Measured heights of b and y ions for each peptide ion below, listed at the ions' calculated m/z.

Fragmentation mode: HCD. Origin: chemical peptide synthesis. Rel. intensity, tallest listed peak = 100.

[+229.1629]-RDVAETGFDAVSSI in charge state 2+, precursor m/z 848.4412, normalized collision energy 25
"695.862","100" [b11²⁺]
"610.809","88" [b9²⁺]
"739.378","54" [b12²⁺]
"646.328","53" [b10²⁺]
"782.894","34" [b13²⁺]
"306.166","9" [y3]
"800.446","8" [b5]
"219.134","7" [y2]
"501.298","7" [b2]
"1390.716","6" [b11]
"1220.611","5" [b9]
"553.296","4" [b8²⁺]
"671.404","4" [b4]
"476.271","3" [y5]
"600.367","3" [b3]
"896.436","3" [y9]
"901.494","3" [b6]
"1291.648","3" [b10]
"386.271","2" [b1]
"405.234","2" [y4]
"132.102","1" [y1]
"479.761","1" [b7²⁺]
"591.298","1" [y6]

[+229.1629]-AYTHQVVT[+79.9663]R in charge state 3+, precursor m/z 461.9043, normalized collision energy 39
"565.318","100" [b3]
"464.271","70" [b2]
"301.207","31" [b1]
"415.722","28" [b5²⁺]
"351.692","20" [b4²⁺]
"175.119","17" [y1]
"702.377","17" [b4]

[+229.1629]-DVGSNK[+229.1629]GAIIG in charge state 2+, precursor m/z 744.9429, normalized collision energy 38
"594.343","100" [b8²⁺]
"650.885","75" [b9²⁺]
"345.197","36" [b1]
"707.427","27" [b10²⁺]
"558.824","22" [b7²⁺]
"530.314","12" [b6²⁺]
"444.266","10" [b2]
"1144.689","9" [y10]
"501.287","6" [b3]
"1045.620","6" [y9]
"702.362","5" [b5]
"588.319","4" [b4]
"787.524","4" [y6]
"988.599","3" [y8]
"189.123","2" [y2]
"901.567","2" [y7]
"1116.641","2" [b7]
"1187.678","1" [b8]

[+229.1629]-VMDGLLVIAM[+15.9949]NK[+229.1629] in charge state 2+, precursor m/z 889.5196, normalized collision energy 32
"575.306","100" [b3]
"957.564","47" [b7]
"329.239","41" [b1]
"745.412","35" [b5]
"1070.648","29" [b8]
"460.279","24" [b2]
"708.391","24" [y4]
"376.276","18" [y1]
"490.319","18" [y2]
"821.475","18" [y5]
"1141.685","18" [b9]
"1203.733","18" [y9]
"632.328","12" [b4]
"920.544","12" [y6]
"637.354","6" [y3]
"1033.628","6" [y7]
"1449.801","6" [y11]

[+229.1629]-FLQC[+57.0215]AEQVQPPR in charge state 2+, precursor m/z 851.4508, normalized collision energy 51
"377.239","100" [b1]
"490.323","52" [b2]
"175.119","50" [y1]
"618.381","43" [b3]
"369.224","22" [y3]
"778.412","21" [b4]
"272.172","17" [y2]
"849.449","9" [b5]
"978.492","6" [b6]
"497.283","3" [y4]
"724.410","2" [y6]
"596.352","1" [y5]
"1106.550","1" [b7]

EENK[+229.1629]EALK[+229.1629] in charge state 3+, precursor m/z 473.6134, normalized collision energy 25
"489.360","100" [y2]
"376.276","89" [y1]
"560.397","48" [y3]
"580.874","30" [y6²⁺]
"689.440","29" [y4]
"730.393","21" [b4]
"523.852","14" [y5²⁺]
"465.740","12" [b6²⁺]
"365.700","11" [b4²⁺]
"430.222","11" [b5²⁺]
"259.092","10" [b2]
"245.184","4" [y2²⁺]
"522.282","4" [b7²⁺]
"280.702","2" [y3²⁺]

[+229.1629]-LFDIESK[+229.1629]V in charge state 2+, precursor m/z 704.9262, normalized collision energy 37
"605.350","100" [b3]
"343.254","77" [b1]
"804.503","50" [y5]
"1066.598","39" [y7]
"562.376","35" [y3]
"847.476","27" [b5]
"691.419","23" [y4]
"919.530","22" [y6]
"490.323","19" [b2]
"646.387","16" [b7²⁺]
"718.434","16" [b4]
"475.344","14" [y2]
"934.508","10" [b6]

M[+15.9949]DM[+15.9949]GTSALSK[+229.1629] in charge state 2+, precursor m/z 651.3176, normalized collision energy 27
"463.308","100" [y2]
"576.392","73" [y3]
"734.461","62" [y5]
"647.429","44" [y4]
"892.530","37" [y7]
"376.276","34" [y1]
"410.105","23" [b3]
"568.174","17" [b5]
"263.070","16" [b2]
"835.509","16" [y6]
"520.286","15" [y8²⁺]
"726.243","10" [b7]
"467.126","9" [b4]
"839.327","8" [b8]
"1039.566","5" [y8]
"655.206","4" [b6]

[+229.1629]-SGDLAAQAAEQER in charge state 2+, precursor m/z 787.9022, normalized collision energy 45
"489.251","100" [b3]
"175.119","56" [y1]
"673.372","56" [b5]
"602.335","41" [b4]
"744.409","25" [b6]
"432.220","19" [y3]
"317.202","12" [b1]
"872.468","12" [b7]
"1086.554","12" [y10]
"304.162","8" [y2]
"374.224","7" [b2]
"703.337","6" [y6]
"632.300","5" [y5]
"561.263","4" [y4]
"902.433","4" [y8]
"943.505","4" [b8]
"973.470","4" [y9]
"416.201","2" [y7²⁺]
"831.396","2" [y7]
"1014.542","2" [b9]
"1400.686","2" [b12]
"1258.602","1" [y12]

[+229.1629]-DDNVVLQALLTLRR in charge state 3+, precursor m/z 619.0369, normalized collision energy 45
"574.267","100" [b3]
"673.335","84" [b4]
"772.404","45" [b5]
"175.119","42" [y1]
"460.224","36" [b2]
"885.488","11" [b6]
"641.422","9" [y11²⁺]
"345.197","7" [b1]
"545.352","4" [y4]
"658.436","4" [y5]
"842.557","4" [y7]
"1013.547","4" [b7]
"970.616","3" [y8]
"329.722","2" [y5²⁺]
"331.220","2" [y2]
"386.264","2" [y6²⁺]
"444.304","2" [y3]
"485.811","2" [y8²⁺]
"698.443","2" [y12²⁺]
"1083.700","2" [y9]
"273.180","1" [y4²⁺]
"421.782","1" [y7²⁺]
"542.353","1" [y9²⁺]
"755.957","1" [y13²⁺]
"1084.584","1" [b8]
"1182.768","1" [y10]

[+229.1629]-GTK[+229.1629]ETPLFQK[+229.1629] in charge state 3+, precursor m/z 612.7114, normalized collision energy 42
"376.276","100" [y1]
"437.774","76" [b4²⁺]
"488.297","75" [b5²⁺]
"651.403","71" [y3]
"861.540","63" [y5]
"504.334","62" [y2]
"593.366","57" [b7²⁺]
"874.540","20" [b4]
"764.487","18" [y4]
"666.900","16" [b8²⁺]
"287.192","12" [b1]
"388.239","12" [b2]
"373.252","11" [b3²⁺]
"536.824","11" [b6²⁺]
"975.588","11" [b5]
"730.929","8" [b9²⁺]
"962.587","8" [y6]
"1185.724","7" [b7]
"1091.630","6" [y7]
"745.497","5" [b3]
"1332.793","5" [b8]
"431.273","4" [y5²⁺]